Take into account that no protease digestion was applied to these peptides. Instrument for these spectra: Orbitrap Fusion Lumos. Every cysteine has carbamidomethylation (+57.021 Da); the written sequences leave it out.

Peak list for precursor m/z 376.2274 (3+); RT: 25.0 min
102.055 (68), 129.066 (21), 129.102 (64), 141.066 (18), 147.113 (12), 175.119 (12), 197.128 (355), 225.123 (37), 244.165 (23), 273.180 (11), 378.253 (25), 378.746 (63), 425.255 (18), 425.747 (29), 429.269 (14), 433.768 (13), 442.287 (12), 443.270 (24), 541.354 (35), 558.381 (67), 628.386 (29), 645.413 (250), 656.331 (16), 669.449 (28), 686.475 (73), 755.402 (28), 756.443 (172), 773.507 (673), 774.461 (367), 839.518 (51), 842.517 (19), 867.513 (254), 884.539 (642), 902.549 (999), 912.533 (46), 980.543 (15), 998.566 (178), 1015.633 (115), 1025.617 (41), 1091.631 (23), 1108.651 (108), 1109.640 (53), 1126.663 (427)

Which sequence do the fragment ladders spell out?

The precursor ion (m/z 376.2274, charge 3+) has a neutral mass of 1125.660 Da.

Starting from water plus a proton (19.018), the y series reads from the C-terminus:
y1 147.113: +128.095 = K
y(n) 558.381: +411.268 = unidentified residues
y(n) 686.475: +128.094 = K
y(n) 773.507: +87.032 = S
y(n) 902.549: +129.042 = E
y(n) 1015.633: +113.084 = L/I
From: last y ion; to: whole peptide (MH+); difference: 111.03 = unidentified residues

Sequence with mass gaps: {111.03}LESK{411.268}K. Read L as L or I.

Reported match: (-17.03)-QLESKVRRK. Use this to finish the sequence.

(-17.03)-Q weighs 111.032, for the gap of 111.03.
VRR weighs 411.271, for the gap of 411.268.
The peptide's calculated mass is 1125.662 Da.

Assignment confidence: 99%
Explained peaks:
902.549	y7
773.507	y6
884.539	y7-H2O
1126.663	prec
197.128	a2
1015.633	y8
686.475	y5
102.055	imm E
558.381	y4
129.102	y1-H2O
378.746	y6-NH3^2+
225.123	b2
541.354	y4-NH3
669.449	y5-NH3
378.253	y6-H2O^2+
443.270	y7-NH3^2+
147.113	y1
442.287	y3-NH3